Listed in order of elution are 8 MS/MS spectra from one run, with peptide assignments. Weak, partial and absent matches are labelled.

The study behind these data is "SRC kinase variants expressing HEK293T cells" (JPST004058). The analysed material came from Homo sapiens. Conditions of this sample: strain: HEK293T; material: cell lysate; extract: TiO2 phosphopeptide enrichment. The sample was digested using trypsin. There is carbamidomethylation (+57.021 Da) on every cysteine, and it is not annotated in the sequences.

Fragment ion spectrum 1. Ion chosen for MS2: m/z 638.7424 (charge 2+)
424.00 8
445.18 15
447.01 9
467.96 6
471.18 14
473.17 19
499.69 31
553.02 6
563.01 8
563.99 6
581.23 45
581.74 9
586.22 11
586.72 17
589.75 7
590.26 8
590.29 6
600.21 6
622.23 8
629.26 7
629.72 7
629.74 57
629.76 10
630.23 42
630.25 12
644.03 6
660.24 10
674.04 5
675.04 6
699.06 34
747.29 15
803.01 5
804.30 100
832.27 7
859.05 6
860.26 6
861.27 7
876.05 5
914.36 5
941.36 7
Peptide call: DYGHGSY[Phospho]GGQR [99%]
Modifications: phosphorylation on Y7
What each peak is:
- a4, 445.18
- y8^2, 471.18
- b4, 473.17
- y9^2, 499.69
- y10^2, 581.23
- precursor-H3PO4^2, 589.75
- precursor-H3PO4^2 iso1, 590.26
- precursor-H2O^2, 629.74
- precursor-NH3^2, 630.23
- y5, 660.24
- y6, 747.29
- y7, 804.30
- a7, 832.27
- b7, 860.26
- y8, 941.36

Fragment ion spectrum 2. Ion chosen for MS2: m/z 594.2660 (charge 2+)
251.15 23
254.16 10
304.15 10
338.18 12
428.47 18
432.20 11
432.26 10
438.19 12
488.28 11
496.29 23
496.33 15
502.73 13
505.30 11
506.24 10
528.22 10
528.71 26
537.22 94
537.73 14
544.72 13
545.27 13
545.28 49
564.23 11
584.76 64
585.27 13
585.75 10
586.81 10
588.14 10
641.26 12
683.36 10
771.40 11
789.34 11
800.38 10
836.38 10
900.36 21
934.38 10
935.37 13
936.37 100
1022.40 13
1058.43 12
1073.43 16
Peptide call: RPGTEAAS[Phospho]YR [35%] or RPGTEAASY[Phospho]R [10%]
What each peak is under the best match:
- b2, 254.16
- y2, 338.18
- precursor-H3PO4^2, 545.27
- precursor-H2O^2, 585.27
- precursor-NH3^2, 585.75
- b7, 683.36
- y8-H3PO4, 836.38
- y8, 934.38

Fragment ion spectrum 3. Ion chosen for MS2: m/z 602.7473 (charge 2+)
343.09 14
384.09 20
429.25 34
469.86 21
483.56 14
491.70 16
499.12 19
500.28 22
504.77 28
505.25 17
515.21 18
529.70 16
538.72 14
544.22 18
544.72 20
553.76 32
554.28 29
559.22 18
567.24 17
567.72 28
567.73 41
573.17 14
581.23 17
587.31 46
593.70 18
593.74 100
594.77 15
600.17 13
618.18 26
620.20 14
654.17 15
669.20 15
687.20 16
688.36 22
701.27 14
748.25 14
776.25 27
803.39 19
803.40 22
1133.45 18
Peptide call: ASY[Phospho]DTSAPNAK [98%]
Modifications: phosphorylation on Y3
What each peak is:
- b3-H2O, 384.09
- y4, 429.25
- b4-H2O, 499.12
- y5, 500.28
- precursor-H3PO4^2, 553.76
- y6, 587.31
- precursor-H2O^2, 593.74
- b5-H2O, 600.17
- b5, 618.18
- b6-H2O, 687.20
- y7, 688.36
- b7, 776.25
- y8, 803.39
- y10, 1133.45

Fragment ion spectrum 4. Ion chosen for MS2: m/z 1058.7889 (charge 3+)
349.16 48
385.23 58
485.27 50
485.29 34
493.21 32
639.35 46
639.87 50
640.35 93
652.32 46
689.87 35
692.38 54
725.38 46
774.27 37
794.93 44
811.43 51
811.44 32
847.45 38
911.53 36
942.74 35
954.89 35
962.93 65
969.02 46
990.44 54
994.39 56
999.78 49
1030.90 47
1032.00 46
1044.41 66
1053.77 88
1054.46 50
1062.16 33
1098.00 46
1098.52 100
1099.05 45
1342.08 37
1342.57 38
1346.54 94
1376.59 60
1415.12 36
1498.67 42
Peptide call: KSPATPQAKPDGVTATAADEEEDEY[Phospho]SGGLC [85%]
Modifications: phosphorylation on Y25
What each peak is:
- y3, 349.16
- b5, 485.27
- y5, 493.21
- b13^2, 639.35
- b14^2, 689.87
- b7-H2O, 692.38
- b15^2, 725.38
- b17^2, 811.43
- b26-NH3^2, 1376.59
- b29^2, 1498.67

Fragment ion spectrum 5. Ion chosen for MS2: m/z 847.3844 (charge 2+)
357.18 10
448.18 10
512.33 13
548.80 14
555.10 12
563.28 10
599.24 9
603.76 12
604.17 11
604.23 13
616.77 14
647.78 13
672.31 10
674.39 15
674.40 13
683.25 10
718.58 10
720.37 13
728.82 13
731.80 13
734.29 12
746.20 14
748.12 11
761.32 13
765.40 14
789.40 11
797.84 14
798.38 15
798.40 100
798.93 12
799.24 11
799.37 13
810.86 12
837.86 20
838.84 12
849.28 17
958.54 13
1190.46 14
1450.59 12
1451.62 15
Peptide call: S[Phospho]SEGSAHNVAYPGIPK [65%] or SS[Phospho]EGSAHNVAYPGIPK [20%]
What each peak is under the best match:
- y6, 674.39
- y14^2, 720.37
- precursor-H3PO4^2, 798.40
- y9, 958.54
- b14, 1450.59

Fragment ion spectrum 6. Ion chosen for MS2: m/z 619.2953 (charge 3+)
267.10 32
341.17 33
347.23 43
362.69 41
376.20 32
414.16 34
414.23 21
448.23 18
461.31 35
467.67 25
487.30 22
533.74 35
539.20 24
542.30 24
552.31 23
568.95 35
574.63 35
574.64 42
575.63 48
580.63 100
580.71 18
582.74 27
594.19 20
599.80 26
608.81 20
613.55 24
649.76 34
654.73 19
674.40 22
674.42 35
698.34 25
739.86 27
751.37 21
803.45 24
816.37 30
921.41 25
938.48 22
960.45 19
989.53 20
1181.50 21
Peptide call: KVDAQSS[Phospho]AGEEDVLLSK [65%] or KVDAQS[Phospho]SAGEEDVLLSK [25%]
What each peak is under the best match:
- y3, 347.23
- b4, 414.23
- b5, 542.30
- y12-H3PO4^2, 608.81
- y6, 674.40
- b7-H3PO4, 698.34
- y7, 803.45
- y9, 989.53

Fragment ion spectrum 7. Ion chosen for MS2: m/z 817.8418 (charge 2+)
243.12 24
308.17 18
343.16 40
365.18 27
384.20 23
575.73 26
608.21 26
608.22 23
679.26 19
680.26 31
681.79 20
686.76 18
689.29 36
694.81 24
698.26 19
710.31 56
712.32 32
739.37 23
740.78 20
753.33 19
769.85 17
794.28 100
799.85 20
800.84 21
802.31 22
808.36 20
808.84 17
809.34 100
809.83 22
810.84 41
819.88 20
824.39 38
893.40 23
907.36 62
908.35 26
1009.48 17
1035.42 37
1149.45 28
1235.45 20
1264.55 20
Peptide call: EQLDNQLDAY[Phospho]MSK [99%]
Modifications: phosphorylation on Y10
What each peak is:
- y3, 365.18
- y4, 608.22
- y5, 679.26
- y11^2, 689.29
- b6-H2O, 710.31
- y12^2, 753.33
- y6, 794.28
- precursor-H2O^2, 808.84
- precursor-NH3^2, 809.34
- b7-NH3, 824.39
- y7, 907.36
- y8, 1035.42
- y9, 1149.45

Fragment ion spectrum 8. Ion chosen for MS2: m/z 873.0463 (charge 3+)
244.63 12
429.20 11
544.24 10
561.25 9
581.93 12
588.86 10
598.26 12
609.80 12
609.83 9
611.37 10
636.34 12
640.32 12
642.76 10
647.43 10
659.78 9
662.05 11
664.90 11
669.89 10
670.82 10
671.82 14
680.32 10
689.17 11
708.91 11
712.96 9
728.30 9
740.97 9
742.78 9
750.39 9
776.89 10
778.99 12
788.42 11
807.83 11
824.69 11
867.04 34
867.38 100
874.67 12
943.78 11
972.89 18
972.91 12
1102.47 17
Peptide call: QAVDFLSNEGHIY[Phospho]STVDDDHFK [40%] or QAVDFLSNEGHIYS[Phospho]TVDDDHFK [10%]
What each peak is under the best match:
- y7-H2O^2, 429.20
- b5-NH3, 544.24
- precursor-H2O^3, 867.04
- precursor-NH3^3, 867.38
- y18^2, 1102.47